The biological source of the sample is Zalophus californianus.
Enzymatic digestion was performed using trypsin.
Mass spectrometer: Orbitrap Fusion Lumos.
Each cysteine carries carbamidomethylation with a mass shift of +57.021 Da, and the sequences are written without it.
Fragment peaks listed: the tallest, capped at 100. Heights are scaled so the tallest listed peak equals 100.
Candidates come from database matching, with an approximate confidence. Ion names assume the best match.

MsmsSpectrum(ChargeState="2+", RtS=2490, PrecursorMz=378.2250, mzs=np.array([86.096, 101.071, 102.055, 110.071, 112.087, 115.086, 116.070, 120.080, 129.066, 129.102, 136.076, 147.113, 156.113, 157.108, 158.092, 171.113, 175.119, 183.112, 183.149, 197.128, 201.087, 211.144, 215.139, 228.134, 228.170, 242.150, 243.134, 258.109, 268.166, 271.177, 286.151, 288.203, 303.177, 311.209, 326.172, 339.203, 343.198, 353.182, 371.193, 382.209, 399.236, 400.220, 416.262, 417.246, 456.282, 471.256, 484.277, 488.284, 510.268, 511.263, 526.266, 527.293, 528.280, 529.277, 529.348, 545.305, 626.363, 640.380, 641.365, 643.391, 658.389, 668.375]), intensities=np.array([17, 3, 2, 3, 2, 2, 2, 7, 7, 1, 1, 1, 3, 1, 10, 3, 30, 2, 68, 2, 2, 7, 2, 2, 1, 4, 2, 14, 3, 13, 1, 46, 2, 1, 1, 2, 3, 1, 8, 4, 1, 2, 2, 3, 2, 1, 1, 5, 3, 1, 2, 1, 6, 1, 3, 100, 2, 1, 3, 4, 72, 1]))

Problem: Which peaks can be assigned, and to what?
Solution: 175.119 -> y1 +R | 288.203 -> y2 +L | 417.246 -> y3 +E | 488.284 -> y4 +A | 545.305 -> y5 +G | 658.389 -> y6 +L | 211.144 -> b2 +PL | 268.166 -> b3 +G | 339.203 -> b4 +A | 157.108 -> y1-H2O | 158.092 -> y1-NH3 | 271.177 -> y2-NH3 | 399.236 -> y3-H2O | 400.220 -> y3-NH3 | 471.256 -> y4-NH3 | 527.293 -> y5-H2O | 528.280 -> y5-NH3 | 640.380 -> y6-H2O | 641.365 -> y6-NH3 | 183.149 -> a2 | 311.209 -> a4 | 101.071 -> int. GA-CO | 129.066 -> int. GA | 171.113 -> int. LG | 201.087 -> int. AE | 215.139 -> int. EL-CO | 242.150 -> int. LGA | 243.134 -> int. EL | 258.109 -> int. GAE | 371.193 -> int. LGAE | 86.096 -> L/I immonium | 102.055 -> E immonium | 112.087 -> R-NH3 immonium

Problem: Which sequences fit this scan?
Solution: PLGAELR, confident, 99%

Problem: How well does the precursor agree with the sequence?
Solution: Theory gives m/z 378.2241; the error is then +2.3 ppm.

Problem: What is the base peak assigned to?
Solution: Assignment for m/z 545.305: y5, i.e. the last 5 residues (GAELR), charge 1+.

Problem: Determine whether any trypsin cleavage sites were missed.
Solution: Zero.

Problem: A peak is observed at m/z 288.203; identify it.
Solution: At m/z 288.203: y2, corresponding to the last 2 residues (LR), charge 1+.